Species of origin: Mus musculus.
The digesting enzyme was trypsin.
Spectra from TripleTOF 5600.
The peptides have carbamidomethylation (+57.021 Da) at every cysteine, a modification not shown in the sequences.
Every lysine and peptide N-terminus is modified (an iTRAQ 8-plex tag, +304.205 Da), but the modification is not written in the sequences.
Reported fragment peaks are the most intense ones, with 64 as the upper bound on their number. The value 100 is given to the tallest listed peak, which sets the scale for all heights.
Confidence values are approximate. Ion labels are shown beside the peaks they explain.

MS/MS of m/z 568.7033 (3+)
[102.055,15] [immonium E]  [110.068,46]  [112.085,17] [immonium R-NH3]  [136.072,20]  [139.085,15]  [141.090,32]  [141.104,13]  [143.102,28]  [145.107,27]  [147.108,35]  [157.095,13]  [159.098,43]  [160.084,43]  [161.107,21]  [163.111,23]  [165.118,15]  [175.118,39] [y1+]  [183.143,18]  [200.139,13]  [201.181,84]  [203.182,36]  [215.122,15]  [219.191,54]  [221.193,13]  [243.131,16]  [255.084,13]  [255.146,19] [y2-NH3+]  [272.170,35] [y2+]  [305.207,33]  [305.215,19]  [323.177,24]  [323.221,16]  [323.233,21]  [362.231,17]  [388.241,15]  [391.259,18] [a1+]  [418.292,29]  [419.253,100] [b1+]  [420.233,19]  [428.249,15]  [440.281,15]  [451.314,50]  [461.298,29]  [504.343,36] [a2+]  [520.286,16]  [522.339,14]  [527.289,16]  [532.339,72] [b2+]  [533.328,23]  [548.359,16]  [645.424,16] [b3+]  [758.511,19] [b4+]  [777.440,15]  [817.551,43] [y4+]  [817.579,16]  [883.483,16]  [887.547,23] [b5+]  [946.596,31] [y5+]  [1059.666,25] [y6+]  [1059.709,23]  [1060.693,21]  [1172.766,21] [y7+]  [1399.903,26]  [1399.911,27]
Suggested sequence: NLILELKPR (0.99)
Modified residues: only the fixed ones; Molecular formula: C64[13C]14H138N20[15N]2O19; Share of listed intensity explained: 31%; Cleavages seen: 7 of 8; Precursor neutral mass: 1703.088 Da; Residues the ladder does not order: L6-K7